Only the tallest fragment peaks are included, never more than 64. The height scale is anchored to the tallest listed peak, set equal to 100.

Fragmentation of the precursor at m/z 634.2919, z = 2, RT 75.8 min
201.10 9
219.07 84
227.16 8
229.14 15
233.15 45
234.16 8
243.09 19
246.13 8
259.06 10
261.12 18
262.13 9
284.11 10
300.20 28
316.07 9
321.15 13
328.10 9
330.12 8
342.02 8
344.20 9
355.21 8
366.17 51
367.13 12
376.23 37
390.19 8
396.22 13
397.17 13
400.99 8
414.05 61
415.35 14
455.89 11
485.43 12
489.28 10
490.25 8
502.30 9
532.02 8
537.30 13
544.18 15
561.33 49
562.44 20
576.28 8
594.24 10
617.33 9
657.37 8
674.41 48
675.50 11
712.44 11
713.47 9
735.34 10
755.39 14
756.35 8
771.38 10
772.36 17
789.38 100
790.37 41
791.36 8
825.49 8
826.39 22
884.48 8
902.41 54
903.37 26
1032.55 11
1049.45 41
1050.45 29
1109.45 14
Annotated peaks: 789.38 is y7; 219.07 is b2; 414.05 is y4; 902.41 is y8; 366.17 is b3; 561.33 is y5; 674.41 is y6; 790.37 is y7 isotope; 1049.45 is y9; 1050.45 is y9 isotope; 300.20 is y3; 903.37 is y8 isotope; 826.39 is a7; 562.44 is y5 isotope; 243.09 is y2; 772.36 is y7-NH3; 544.18 is y5-NH3; 397.17 is y4-NH3; 367.13 is b3 isotope; 675.50 is y6 isotope; 771.38 is y7-H2O; 594.24 is b5; 201.10 is b2-H2O; 576.28 is b5-H2O
Rank 1: SMFLDLFNGSH
Match confidence: very high
Chemical formula: C57H82N14O17S
Monoisotopic mass: 1266.5703 Da
Matched intensity: 63%
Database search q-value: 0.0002
Precursor neutral mass: 1266.569 Da
Specificity: one end was not made by the enzyme

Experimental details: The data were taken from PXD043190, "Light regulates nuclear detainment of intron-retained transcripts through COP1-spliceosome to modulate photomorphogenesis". The sample originates from Arabidopsis thaliana. Sample details: genotype: DCS6 overexpression (YFP tag); treatment: immunoprecipitation bait DCS6 (YFP tag). Digestion: trypsin. Acquisition details: instrument Orbitrap Fusion, fragmentation HCD. MS2 resolution: low (0.5 m/z tolerance).